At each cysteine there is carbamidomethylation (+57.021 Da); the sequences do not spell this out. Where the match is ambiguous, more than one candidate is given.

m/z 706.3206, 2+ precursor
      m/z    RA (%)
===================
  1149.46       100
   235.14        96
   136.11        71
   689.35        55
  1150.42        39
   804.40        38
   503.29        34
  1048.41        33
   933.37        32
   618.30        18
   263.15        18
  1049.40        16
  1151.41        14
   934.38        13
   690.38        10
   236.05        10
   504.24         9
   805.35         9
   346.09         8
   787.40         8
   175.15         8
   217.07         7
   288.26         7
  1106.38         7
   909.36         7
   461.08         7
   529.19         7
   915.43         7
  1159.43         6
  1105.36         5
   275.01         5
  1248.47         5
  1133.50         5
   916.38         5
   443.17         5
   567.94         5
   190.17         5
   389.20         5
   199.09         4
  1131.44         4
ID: YVTDEDADNTLR
Estimated probability: 99%
Modifications: none | Theoretical neutral mass: 1410.6263 Da | Share of listed intensity explained: 79% | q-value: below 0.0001 | Protein's organism: Trichodesmium erythraeum | Precursor neutral mass: 1410.627 Da
Peak assignments: 1149.46 -> y(10), 235.14 -> a(2), 689.35 -> y(6), 1150.42 -> y(10) M+1, 804.40 -> y(7), 503.29 -> y(4), 1048.41 -> y(9), 933.37 -> y(8), 618.30 -> y(5), 263.15 -> b(2), 1049.40 -> y(9) M+1, 934.38 -> y(8) M+1, 690.38 -> y(6) M+1, 504.24 -> y(4) M+1, 805.35 -> y(7) M+1, 346.09 -> b(3)-H2O, 787.40 -> y(7)-NH3, 175.15 -> y(1), 288.26 -> y(2), 1106.38 -> b(10)-H2O, 909.36 -> b(8), 461.08 -> b(4)-H2O, 915.43 -> y(8)-H2O, 1248.47 -> y(11), 389.20 -> y(3), 1131.44 -> y(10)-H2O

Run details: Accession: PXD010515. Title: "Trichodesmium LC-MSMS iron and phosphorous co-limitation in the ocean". This one is from Trichodesmium erythraeum IMS101. Recorded for this sample: strain: IMS101. Protease used: trypsin. Mass spectrometer: Orbitrap Fusion. Fragment masses are of low resolution, good to about 0.5 m/z.